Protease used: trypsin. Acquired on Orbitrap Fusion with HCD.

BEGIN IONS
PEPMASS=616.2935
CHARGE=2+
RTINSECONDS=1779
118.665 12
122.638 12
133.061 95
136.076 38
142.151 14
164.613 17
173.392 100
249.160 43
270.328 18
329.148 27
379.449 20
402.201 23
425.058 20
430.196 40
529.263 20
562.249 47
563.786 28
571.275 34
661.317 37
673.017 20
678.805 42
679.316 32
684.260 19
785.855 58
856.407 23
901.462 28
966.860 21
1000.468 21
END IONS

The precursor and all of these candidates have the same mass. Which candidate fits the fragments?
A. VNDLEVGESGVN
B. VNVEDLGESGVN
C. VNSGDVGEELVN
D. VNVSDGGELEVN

(A)
Count the b and y ions that match: 7 for A, 4 for B, 2 for C and 2 for D.

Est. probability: 0.99
Peak identities:
133.061: y1
562.249: y6
661.317: y7
571.275: b5
329.148: b3
856.407: b8
1000.468: b10